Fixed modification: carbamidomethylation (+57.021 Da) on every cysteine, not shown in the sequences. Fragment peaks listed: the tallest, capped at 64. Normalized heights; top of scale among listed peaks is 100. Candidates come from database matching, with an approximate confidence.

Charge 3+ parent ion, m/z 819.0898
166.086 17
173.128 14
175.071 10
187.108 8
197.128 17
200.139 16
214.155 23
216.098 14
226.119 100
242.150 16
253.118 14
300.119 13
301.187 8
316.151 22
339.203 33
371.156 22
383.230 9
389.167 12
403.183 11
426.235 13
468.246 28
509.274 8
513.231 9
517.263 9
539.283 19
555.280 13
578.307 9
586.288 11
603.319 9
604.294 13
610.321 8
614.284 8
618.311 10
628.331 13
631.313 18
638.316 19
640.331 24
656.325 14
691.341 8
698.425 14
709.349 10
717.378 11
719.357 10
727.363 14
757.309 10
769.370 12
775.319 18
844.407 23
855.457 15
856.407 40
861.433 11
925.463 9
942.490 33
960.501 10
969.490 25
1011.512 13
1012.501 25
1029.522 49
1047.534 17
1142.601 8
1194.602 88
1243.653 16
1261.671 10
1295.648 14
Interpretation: QLTSKSSEVSITPQISETAKSSF
Conf.: 0.99
Modifications: none
Elemental formula: C105H175N27O40
Explained intensity: 67%
Bonds covered: 14 of 22
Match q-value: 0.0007
Source protein: Synaptonemal complex protein 4 (syp-4, Q9N5K3)
Neutral mass: 2454.248 Da
Termini: one end was not made by the enzyme
Fragment ions: 226.119 (internal PQ) | 1194.602 (y11) | 1029.522 (b10-H2O) | 856.407 (y8) | 942.490 (b9-H2O) | 339.203 (internal PQI) | 468.246 (y4) | 969.490 (y9) | 640.331 (y6) | 214.155 (a2) | 844.407 (b8-NH3) | 316.151 (internal SEV) | 539.283 (y5) | 166.086 (y1) | 1047.534 (b10) | 200.139 (internal AK) | 242.150 (b2) | 1243.653 (b12-H2O) | 253.118 (y2) | 656.325 (internal PQISET) | 1295.648 (y12) | 555.280 (internal PQISE) | 628.331 (b6-NH3) | 426.235 (internal PQIS) | 389.167 (internal SETA) | 769.370 (y7) | 861.433 (b8) | 403.183 (internal SSEV) | 960.501 (b9) | 1261.671 (b12) | 175.071 (internal SS) | 1142.601 (b11-H2O) | 301.187 (internal TAK) | 187.108 (internal VS)

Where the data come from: Biological source: Caenorhabditis elegans. Recorded for this sample: strain: syp-4::ha(ie29); gfp::cosa-1(meIs8); genotype: HA-tagged SYP-4, GFP-tagged COSA-1; material: meiotic nuclei from germline; time: young adult (48 hours after L1); medium: peptone-enriched nematode growth medium with E. coli OP50; treatment: bait: anti-HA antibody (SYP-4::HA); extract: anti-HA immunoprecipitation, in-gel digestion. Enzyme used for proteolysis: chymotrypsin.